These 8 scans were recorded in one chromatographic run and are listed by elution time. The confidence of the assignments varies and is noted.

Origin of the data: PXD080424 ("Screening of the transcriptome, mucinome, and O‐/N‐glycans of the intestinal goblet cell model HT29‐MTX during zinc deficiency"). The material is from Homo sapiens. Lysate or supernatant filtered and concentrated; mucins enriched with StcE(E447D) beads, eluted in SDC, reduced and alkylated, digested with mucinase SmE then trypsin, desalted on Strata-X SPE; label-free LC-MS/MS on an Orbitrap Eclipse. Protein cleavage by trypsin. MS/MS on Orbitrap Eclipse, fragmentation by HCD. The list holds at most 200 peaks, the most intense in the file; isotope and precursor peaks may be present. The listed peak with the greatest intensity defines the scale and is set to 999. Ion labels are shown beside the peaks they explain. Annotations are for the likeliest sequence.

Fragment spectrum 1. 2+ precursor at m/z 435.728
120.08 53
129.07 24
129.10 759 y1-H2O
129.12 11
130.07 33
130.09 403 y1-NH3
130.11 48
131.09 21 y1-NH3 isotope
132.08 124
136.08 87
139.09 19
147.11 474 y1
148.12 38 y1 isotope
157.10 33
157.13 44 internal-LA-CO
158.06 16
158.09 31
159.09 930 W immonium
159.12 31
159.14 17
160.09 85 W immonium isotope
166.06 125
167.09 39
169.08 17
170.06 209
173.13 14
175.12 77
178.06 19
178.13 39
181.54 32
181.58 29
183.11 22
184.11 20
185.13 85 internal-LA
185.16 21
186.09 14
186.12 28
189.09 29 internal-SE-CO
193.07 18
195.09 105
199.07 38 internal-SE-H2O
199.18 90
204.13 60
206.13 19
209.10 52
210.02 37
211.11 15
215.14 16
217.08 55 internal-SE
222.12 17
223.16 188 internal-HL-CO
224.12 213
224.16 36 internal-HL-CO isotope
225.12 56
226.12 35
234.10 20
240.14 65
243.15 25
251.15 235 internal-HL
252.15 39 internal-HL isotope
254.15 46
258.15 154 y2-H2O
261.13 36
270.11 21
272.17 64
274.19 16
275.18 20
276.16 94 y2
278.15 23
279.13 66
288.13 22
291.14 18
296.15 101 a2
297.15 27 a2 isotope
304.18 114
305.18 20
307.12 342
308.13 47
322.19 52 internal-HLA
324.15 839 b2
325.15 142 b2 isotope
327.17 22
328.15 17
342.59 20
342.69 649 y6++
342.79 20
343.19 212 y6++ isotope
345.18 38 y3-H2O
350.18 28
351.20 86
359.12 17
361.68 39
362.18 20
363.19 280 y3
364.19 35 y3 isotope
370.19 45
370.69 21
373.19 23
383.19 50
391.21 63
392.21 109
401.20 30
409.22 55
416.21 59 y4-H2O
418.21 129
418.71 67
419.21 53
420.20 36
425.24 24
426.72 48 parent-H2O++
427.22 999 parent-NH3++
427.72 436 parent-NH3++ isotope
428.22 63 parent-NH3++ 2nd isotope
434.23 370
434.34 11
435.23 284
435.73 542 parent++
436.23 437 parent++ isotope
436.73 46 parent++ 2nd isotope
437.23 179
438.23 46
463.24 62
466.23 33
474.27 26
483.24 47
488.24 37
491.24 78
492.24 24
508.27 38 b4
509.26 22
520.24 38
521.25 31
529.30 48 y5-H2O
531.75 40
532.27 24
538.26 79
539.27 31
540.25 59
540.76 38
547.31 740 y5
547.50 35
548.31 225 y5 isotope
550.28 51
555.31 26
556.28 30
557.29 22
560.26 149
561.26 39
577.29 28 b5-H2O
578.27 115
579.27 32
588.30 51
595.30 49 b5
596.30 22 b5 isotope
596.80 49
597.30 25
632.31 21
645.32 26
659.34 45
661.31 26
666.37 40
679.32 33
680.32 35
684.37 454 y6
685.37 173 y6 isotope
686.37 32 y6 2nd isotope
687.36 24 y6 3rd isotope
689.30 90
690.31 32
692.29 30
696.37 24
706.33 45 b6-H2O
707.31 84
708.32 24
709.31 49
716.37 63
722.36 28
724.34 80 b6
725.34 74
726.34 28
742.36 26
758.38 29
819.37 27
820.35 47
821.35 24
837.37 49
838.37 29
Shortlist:
#1 WHLASEK: 0.99

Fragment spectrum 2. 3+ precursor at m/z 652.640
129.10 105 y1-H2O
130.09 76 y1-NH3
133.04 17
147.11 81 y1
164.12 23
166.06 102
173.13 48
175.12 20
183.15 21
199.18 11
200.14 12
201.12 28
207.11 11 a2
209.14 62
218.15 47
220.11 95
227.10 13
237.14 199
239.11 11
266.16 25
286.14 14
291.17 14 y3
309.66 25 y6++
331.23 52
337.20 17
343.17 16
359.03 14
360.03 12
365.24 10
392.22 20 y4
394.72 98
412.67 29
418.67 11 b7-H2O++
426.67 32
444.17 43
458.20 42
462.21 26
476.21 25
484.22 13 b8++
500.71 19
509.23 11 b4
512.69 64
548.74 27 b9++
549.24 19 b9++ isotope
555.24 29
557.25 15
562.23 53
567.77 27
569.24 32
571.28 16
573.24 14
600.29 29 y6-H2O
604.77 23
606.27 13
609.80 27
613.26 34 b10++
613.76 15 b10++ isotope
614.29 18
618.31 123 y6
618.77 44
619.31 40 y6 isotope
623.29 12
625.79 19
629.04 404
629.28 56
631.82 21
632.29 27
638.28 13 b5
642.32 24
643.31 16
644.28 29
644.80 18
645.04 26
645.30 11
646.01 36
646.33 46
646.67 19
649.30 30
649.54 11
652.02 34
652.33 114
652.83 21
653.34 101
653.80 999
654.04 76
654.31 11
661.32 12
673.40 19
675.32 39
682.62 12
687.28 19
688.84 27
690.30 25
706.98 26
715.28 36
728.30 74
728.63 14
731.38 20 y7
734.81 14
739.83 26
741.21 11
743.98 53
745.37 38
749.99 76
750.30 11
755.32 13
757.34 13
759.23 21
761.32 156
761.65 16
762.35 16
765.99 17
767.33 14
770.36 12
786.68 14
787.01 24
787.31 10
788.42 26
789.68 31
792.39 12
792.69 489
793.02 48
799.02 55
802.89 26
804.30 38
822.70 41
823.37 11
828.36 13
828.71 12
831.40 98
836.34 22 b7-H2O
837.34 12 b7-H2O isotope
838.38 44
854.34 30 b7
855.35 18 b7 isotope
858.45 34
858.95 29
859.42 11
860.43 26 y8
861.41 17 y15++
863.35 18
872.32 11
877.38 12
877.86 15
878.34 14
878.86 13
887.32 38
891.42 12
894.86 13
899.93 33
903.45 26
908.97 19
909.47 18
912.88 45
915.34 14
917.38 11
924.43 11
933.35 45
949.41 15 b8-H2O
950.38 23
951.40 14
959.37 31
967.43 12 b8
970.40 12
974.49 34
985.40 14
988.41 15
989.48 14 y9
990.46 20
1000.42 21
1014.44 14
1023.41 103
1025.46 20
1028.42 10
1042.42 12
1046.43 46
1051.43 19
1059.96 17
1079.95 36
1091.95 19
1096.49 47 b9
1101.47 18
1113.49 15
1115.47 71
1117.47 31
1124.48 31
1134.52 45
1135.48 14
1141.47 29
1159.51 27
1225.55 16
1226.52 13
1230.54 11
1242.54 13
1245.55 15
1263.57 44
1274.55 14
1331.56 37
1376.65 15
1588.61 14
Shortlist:
#1 SFHHEESLEELPETSGK: 0.90

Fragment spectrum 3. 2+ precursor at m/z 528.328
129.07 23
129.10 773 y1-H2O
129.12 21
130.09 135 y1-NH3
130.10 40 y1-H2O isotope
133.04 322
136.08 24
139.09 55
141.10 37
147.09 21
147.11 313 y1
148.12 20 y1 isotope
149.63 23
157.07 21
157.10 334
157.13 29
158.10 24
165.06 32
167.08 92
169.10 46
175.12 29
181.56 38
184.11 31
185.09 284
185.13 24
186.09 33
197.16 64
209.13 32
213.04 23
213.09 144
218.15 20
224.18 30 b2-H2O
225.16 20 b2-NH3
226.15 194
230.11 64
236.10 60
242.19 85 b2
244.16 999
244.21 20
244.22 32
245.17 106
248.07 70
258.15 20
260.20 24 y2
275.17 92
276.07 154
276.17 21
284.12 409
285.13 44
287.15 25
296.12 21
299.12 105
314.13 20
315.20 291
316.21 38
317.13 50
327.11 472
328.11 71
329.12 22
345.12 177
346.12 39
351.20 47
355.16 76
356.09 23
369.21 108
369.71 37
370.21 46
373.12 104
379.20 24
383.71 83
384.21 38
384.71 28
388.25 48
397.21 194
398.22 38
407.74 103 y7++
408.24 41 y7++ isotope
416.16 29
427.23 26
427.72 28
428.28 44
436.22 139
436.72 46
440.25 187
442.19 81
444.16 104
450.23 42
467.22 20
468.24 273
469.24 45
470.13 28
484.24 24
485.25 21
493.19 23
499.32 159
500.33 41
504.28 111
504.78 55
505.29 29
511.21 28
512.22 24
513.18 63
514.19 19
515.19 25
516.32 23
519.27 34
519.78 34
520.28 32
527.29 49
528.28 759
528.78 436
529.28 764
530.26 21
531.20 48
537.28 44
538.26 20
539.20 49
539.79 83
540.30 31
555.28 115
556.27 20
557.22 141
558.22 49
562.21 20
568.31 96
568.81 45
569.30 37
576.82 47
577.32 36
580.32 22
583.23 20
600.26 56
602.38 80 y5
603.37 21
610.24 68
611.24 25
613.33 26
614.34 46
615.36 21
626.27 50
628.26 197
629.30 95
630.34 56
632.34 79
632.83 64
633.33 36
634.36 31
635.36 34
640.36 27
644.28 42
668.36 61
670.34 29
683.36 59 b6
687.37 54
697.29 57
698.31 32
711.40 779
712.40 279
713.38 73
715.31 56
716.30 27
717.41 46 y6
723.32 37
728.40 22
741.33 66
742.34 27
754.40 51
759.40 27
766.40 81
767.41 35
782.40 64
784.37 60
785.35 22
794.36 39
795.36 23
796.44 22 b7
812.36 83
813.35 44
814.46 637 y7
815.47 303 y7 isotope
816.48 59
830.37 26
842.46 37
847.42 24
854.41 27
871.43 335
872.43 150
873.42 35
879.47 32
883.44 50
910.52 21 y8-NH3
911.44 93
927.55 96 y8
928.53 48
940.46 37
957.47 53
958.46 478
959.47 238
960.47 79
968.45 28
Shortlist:
#1 KLPDTQLLK: 0.90

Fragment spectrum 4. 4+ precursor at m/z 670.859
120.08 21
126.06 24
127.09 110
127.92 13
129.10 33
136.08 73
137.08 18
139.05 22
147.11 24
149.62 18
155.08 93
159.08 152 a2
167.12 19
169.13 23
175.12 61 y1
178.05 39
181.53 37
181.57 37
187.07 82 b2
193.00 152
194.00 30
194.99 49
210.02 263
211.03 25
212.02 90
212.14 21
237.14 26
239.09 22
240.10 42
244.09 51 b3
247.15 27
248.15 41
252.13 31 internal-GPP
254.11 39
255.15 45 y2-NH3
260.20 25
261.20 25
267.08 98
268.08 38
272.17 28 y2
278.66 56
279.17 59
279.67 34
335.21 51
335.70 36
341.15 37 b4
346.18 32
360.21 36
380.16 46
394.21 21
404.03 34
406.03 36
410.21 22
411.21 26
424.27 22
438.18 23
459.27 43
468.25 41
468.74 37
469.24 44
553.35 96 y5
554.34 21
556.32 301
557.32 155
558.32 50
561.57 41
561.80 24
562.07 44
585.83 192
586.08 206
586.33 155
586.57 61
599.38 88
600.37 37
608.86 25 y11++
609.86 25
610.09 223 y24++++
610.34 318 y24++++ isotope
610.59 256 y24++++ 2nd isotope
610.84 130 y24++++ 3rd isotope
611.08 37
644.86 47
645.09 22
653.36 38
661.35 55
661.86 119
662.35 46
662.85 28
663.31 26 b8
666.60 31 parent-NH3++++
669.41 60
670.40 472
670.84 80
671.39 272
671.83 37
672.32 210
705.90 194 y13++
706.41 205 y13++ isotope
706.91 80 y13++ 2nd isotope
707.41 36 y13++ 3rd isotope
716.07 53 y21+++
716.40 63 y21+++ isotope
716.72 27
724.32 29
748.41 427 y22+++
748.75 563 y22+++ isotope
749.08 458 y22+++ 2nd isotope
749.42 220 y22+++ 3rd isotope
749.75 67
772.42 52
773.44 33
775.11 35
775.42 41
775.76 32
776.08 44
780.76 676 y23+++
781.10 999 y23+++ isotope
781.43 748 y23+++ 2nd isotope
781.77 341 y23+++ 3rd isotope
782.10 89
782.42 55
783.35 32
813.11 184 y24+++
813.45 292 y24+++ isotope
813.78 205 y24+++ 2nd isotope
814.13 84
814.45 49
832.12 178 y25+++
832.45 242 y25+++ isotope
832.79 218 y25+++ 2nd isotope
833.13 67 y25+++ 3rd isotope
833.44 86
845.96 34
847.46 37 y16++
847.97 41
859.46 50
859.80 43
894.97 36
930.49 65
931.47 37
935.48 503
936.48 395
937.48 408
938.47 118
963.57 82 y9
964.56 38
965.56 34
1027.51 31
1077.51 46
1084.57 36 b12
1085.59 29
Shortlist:
#1 DAGPPPGAAPRPADGHPRPLAEPLAPR: 0.99

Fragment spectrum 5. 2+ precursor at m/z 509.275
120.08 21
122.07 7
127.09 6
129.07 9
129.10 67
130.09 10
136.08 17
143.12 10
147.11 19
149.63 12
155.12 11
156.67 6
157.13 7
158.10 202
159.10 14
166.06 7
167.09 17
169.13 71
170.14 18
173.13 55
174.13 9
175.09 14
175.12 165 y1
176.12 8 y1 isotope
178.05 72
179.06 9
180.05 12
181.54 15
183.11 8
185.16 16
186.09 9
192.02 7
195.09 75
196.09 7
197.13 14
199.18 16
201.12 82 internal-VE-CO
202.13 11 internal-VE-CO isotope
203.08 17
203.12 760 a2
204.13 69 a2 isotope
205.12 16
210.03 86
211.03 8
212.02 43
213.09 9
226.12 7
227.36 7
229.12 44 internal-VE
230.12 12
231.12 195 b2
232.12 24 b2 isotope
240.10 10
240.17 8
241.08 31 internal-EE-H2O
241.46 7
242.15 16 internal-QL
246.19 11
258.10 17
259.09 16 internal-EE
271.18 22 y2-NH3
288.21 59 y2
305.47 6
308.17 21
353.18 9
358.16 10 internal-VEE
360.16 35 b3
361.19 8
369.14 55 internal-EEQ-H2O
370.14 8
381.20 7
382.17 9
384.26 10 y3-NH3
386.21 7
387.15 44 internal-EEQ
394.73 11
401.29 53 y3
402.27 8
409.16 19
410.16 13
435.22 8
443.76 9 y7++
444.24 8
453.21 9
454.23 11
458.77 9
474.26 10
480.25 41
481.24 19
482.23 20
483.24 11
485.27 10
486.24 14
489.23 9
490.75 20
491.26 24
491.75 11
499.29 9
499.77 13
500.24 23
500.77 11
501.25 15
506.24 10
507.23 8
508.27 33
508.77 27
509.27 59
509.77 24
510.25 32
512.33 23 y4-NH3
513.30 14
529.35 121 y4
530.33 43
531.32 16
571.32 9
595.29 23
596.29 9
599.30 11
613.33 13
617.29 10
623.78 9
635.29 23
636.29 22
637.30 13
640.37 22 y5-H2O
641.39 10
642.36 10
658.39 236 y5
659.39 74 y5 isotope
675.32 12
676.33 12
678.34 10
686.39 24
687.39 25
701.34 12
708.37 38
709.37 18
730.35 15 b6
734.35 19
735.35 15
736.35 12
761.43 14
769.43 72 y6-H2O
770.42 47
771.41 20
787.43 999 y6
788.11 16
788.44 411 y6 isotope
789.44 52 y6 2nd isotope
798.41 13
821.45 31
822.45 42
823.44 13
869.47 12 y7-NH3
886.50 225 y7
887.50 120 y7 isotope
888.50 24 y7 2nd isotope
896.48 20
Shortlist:
#1 MVEEQLIR: 0.99

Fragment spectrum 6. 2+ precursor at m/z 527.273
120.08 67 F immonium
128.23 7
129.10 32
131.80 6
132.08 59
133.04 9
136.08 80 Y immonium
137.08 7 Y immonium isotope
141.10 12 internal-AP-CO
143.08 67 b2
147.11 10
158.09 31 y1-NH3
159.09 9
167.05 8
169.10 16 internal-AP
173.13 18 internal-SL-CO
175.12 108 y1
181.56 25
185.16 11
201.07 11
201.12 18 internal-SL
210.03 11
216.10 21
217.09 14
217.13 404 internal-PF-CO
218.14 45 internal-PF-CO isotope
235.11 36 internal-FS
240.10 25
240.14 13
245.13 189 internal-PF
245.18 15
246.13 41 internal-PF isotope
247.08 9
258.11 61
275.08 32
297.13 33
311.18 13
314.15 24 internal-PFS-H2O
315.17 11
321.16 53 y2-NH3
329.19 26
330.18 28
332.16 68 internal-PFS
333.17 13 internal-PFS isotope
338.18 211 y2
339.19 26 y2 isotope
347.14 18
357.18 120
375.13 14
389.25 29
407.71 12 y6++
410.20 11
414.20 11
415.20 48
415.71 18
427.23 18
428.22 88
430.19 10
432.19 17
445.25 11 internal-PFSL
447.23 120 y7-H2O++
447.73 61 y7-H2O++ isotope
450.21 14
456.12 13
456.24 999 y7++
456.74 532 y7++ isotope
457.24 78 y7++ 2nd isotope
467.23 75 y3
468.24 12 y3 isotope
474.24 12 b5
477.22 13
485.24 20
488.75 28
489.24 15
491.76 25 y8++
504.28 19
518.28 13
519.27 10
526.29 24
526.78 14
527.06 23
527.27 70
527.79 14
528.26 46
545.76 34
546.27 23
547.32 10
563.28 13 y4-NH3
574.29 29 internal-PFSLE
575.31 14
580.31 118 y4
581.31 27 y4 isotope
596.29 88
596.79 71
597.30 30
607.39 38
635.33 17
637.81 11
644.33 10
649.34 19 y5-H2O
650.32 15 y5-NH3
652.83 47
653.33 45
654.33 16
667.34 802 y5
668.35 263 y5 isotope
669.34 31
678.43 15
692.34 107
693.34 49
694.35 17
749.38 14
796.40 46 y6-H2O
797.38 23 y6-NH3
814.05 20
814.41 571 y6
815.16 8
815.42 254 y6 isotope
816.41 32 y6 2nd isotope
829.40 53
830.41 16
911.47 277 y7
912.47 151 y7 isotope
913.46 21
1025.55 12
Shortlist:
#1 AAPFSLEYR: 0.99

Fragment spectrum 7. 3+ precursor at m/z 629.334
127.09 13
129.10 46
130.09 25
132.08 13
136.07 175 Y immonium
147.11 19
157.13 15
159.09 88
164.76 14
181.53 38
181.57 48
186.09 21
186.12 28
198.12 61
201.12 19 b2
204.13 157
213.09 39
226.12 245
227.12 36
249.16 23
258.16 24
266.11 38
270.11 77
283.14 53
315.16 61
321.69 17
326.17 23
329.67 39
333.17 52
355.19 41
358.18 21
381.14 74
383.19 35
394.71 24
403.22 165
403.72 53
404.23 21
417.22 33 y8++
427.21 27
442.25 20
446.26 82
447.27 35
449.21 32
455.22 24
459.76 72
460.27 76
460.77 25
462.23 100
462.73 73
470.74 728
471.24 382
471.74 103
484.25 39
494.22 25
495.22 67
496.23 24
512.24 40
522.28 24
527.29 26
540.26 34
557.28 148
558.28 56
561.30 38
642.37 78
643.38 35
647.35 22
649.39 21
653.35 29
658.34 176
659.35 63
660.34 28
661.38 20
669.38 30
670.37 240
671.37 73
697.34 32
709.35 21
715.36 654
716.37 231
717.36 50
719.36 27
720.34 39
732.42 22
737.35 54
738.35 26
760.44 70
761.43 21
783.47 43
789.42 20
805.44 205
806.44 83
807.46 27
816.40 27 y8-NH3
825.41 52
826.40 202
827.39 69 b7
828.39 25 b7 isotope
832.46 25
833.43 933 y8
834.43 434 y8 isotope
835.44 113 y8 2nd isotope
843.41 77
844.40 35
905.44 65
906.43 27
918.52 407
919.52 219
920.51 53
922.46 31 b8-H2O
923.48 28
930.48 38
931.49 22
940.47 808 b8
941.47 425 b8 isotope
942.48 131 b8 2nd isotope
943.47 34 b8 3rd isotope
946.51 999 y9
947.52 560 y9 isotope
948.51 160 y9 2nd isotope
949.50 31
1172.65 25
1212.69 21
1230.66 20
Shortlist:
#1 TVSYTQFLLPTNAFGAR: 0.50

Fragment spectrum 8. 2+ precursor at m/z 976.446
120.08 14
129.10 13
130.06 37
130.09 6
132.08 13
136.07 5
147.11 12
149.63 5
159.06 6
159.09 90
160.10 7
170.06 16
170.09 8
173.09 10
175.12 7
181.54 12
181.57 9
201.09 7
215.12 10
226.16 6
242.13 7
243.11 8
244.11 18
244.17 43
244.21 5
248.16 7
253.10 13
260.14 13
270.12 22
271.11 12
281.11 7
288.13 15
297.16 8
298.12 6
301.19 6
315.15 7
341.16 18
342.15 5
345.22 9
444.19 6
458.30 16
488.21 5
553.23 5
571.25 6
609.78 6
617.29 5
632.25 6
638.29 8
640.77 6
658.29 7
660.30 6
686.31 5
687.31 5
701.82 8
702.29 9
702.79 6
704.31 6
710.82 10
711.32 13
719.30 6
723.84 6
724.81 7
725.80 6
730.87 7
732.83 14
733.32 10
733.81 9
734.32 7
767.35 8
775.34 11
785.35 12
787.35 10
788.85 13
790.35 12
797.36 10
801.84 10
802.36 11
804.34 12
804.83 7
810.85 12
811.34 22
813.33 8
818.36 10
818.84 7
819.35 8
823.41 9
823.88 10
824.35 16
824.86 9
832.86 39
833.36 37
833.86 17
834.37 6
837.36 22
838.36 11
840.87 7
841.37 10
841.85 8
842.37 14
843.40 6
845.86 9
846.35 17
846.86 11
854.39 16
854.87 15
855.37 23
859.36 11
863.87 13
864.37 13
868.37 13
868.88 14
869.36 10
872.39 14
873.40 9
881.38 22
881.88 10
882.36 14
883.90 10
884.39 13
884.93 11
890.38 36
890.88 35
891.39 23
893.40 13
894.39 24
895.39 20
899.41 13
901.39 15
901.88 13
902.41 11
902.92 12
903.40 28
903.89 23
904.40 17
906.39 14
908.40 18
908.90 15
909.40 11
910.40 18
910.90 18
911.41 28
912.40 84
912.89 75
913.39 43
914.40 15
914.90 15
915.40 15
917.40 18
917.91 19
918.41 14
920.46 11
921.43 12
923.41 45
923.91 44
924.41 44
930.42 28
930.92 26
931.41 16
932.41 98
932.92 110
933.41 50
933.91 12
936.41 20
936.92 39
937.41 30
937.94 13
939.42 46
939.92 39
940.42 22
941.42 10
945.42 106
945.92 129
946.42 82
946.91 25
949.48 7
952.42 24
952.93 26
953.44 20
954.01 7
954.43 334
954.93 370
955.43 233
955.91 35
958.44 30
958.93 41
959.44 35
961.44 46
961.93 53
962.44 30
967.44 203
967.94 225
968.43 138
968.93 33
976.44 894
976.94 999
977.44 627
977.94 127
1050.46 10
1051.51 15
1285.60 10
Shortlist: unassigned